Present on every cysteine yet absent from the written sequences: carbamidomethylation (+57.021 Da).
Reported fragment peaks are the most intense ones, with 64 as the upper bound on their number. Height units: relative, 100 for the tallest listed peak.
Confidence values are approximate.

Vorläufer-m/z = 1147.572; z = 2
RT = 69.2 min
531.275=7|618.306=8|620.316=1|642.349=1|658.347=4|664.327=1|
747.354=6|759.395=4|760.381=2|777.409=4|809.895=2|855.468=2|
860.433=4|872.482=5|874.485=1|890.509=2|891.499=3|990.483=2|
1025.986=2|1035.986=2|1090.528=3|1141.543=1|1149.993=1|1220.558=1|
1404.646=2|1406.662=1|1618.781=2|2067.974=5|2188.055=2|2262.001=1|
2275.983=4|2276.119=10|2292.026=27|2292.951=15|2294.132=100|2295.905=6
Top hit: ILTNSFTIGQETELESPTGEK [0.90]
Modified residues: none | Chemical formula: C99H160N24O38 | Bond coverage: 9 of 20
Peak identities:
y5	531.275
y6	618.306
y7	747.354
y8	860.433
y10	1090.528
y13	1404.646
y15	1618.781
y15^2	809.895
y19	2067.974
b7	777.409
b8	890.509
y19-17^2	1025.986
b6-18	658.347
b7-18	759.395
b7-17	760.381
b8-18	872.482
parent	2294.132

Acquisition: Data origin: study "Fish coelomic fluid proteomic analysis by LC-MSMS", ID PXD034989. The digesting enzyme was trypsin. Measurements were performed with timsTOF Pro as the instrument.